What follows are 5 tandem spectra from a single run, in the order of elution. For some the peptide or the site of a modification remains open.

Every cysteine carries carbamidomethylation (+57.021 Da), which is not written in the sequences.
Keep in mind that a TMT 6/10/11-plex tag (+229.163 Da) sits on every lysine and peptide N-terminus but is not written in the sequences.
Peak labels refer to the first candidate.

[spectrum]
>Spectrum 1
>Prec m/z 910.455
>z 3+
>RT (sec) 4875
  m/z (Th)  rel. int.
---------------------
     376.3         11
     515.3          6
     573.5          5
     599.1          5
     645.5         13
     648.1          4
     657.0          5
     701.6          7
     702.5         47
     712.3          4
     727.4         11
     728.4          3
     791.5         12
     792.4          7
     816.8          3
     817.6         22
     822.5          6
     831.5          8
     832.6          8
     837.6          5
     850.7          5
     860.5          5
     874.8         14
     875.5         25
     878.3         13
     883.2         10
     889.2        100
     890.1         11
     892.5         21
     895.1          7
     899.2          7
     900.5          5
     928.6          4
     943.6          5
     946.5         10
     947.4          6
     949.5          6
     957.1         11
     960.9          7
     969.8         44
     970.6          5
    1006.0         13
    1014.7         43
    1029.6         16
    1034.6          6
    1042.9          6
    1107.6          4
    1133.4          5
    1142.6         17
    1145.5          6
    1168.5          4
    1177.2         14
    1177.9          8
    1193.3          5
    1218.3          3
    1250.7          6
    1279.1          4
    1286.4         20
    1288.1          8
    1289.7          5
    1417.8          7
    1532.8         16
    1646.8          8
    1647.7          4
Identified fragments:
702.5,y5
1014.7,b15 2+
817.6,y6
892.5,b13 2+
1029.6,b7
1532.8,b11
645.5,y4
376.3,y1
957.1,b14 2+
946.5,y7
1177.9,b19 2+
1646.8,b12
1417.8,b10
947.4,y7 isotope
1042.9,b16 2+
1289.7,b9
1193.3,y19 2+
657.0,y10 2+
900.5,b6
928.6,y7-H2O
1647.7,b12 isotope
Assignment: DQVT(fo)AQEIFQDNHEDGPTAK
Certainty: favoured, 80%
Other possibilities: nothing close
Neutral mass: 2728.343 Da

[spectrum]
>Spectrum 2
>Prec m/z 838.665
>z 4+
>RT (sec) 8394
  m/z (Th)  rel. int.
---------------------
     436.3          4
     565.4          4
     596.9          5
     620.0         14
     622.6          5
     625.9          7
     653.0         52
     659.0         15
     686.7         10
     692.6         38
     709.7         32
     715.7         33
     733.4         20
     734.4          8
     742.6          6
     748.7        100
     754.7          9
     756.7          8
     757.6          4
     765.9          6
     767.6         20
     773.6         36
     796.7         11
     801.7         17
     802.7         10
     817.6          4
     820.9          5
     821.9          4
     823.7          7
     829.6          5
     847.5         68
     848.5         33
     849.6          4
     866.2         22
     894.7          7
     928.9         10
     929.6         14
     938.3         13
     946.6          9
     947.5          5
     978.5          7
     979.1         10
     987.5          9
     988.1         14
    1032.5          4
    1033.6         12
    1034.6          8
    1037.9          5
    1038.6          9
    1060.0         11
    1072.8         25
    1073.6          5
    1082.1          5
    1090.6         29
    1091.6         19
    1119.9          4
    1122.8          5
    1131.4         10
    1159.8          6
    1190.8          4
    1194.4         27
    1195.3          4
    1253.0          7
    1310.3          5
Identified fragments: none
Assignment: no reliable match
Neutral mass: 3350.631 Da

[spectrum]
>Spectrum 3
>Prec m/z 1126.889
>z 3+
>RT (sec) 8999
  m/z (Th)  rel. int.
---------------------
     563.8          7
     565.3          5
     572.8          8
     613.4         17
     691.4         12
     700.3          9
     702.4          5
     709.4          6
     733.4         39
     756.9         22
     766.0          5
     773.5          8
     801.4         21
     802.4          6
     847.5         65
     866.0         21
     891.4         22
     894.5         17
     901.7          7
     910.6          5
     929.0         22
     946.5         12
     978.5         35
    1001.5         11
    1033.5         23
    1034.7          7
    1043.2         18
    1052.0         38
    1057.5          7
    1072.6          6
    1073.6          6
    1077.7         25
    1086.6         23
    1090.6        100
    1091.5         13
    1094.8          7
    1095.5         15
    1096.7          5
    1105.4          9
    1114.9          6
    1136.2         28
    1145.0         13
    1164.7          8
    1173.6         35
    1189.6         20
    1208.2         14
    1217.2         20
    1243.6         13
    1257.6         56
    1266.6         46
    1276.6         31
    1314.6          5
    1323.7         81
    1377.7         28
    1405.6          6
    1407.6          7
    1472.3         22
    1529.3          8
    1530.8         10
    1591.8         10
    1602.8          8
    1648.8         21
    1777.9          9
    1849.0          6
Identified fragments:
1090.6,y10
1323.7,b25 2+
847.5,y7
1257.6,b24-H2O 2+
1266.6,b24 2+
733.4,y6
1052.0,b19 2+
1173.6,b22 2+
1276.6,y12
1377.7,y13
1136.2,b21-H2O 2+
1086.6,b20-H2O 2+
1033.5,y9
1472.3,b28 2+
801.4,b14 2+
866.0,b15 2+
1648.8,y16
1189.6,y11
1217.2,b23 2+
1043.2,b19-H2O 2+
894.5,b16 2+
1095.5,b20 2+
1208.2,b23-H2O 2+
1091.5,y10 isotope
1243.6,b10
1145.0,b21 2+
946.5,y8
1001.5,b18 2+
1591.8,y15
1530.8,b13
1777.9,y17
773.5,b6
1529.3,b29 2+
1602.8,b30 2+
1164.7,b22-H2O 2+
572.8,b9 2+
1034.7,y9 isotope
1407.6,b27 2+
1057.5,b8
1073.6,y10-NH3
1072.6,y10-H2O
709.4,b12 2+
1849.0,y18
910.6,b7
766.0,b13 2+
702.4,b5
565.3,y4
1314.6,b25-H2O 2+
Assignment: TEQGGAHFSVSSLAEGS(fo)VTSVGSVNPAENFR
Certainty: probable, 85%
Other possibilities: nothing close
Molecular formula: C141[13C]4H225N40[15N]O52; Calculated mass: 3377.6327 Da; Share of listed intensity explained: 82%; Species: Homo sapiens; Neutral mass: 3377.645 Da; Order not fixed by the main ion series: T1-G5, S17-V18, P26-A27

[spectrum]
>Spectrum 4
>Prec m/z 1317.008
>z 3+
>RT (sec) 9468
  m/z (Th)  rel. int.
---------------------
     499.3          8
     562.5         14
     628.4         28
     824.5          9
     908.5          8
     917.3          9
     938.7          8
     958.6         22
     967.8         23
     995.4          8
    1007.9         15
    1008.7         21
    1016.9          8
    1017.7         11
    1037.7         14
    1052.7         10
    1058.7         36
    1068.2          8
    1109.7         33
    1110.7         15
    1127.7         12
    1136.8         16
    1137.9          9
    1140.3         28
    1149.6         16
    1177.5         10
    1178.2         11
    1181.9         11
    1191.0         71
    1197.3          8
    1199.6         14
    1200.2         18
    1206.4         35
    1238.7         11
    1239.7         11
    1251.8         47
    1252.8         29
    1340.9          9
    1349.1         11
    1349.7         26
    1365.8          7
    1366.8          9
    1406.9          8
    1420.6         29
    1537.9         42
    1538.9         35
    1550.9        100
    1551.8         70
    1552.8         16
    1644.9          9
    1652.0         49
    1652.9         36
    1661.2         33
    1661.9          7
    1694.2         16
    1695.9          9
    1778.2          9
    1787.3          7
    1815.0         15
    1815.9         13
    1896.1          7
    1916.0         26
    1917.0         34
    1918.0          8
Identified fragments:
1550.9,y12
1551.8,y12 isotope
1652.0,y13
1251.8,b10
1058.7,y17 2+
1652.9,y13 isotope
1206.4,y20 2+
1917.0,b17-H2O
1661.2,y29 2+
1109.7,y8
1420.6,b25 2+
1252.8,b10 isotope
628.4,b4
1916.0,y15
967.8,b17 2+
958.6,y15 2+
1200.2,b21 2+
1694.2,b30 2+
1136.8,b9
1149.6,b20 2+
1007.9,y16 2+
1815.0,y14
1110.7,y8 isotope
1037.7,b8
562.5,y3
1815.9,y14 isotope
1238.7,y9
1017.7,b18 2+
1239.7,y9 isotope
1177.5,y19 2+
1052.7,y7
1137.9,b9 isotope
824.5,b6
1644.9,b29 2+
1340.9,y23-H2O 2+
1366.8,y10 or b11
1918.0,b17-H2O isotope
1068.2,b19 2+
499.3,b3
1197.3,y20-H2O 2+
1406.9,b12-NH3
1787.3,b32 2+
Assignment: GLVEPVNVVDN(deam)GDGTHTVTYTPSQEGPYMVSVK
Certainty: uncertain, 60%
Other possibilities: GLVEPVNVVDNGDGTHTVTYTPSQ(deam)EGPYMVSVK [outside chance, 10%]
Neutral mass: 3948.002 Da

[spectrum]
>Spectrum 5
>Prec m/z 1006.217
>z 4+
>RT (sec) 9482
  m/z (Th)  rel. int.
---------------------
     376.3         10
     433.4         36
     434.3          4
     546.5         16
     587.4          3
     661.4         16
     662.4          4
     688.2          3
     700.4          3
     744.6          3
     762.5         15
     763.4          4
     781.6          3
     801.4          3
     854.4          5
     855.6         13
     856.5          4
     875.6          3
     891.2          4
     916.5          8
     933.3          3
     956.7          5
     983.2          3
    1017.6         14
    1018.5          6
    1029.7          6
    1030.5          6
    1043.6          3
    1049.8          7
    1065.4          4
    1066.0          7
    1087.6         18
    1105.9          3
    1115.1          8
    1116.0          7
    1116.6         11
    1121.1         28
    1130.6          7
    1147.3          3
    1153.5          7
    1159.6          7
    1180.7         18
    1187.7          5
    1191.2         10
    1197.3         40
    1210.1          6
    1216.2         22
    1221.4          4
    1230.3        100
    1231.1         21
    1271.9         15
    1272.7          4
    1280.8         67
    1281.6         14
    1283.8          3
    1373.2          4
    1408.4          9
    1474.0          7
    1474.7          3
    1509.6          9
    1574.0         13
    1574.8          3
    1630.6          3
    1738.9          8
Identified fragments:
1230.3,b22 2+
1280.8,b23 2+
433.4,y2
1121.1,y19 2+
1180.7,b21 2+
661.4,y4
546.5,y3
762.5,y5
1271.9,b23-H2O 2+
855.6,b7
1574.0,b29 2+
376.3,y1
1509.6,b28 2+
1408.4,b26 2+
956.7,b17 2+
763.4,y5 isotope
662.4,y4 isotope
856.5,b7 isotope
891.2,b16 2+
434.3,y2 isotope
1065.4,b19 2+
875.6,y6
744.6,y5-H2O
Assignment: GADHSSAPPADGDDEEMM(ox)ATEVTPSAMAELTDLGK selected as M+1
Certainty: favoured, 65%
Other possibilities: GADHSSAPPADGDDEEM(ox)MATEVTPSAMAELTDLGK selected as M+1 [outside chance, 30%]
Species: Homo sapiens; Neutral mass: 4020.839 Da (M+1 peak)

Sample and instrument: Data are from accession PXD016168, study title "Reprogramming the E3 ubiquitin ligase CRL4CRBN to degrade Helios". The sample comes from Homo sapiens. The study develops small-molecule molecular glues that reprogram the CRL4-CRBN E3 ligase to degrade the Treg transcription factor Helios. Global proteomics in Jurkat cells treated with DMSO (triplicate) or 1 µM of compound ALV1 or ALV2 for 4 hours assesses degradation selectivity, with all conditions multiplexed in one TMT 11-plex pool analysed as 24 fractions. Conditions of this sample: run type: fraction series; strain: Jurkat; material: cells; health: T-cell acute lymphoblastic leukemia cell line; time: 4 hours; tmt channels: vehicle (DMSO) x3, ALV1 1 µM, ALV2 1 µM; fraction: 8. Digestion protease: trypsin. For these measurements the instrument was Orbitrap Fusion Lumos and fragmentation was done by CID. Fragments were measured at unit resolution, so match them within 0.5 m/z.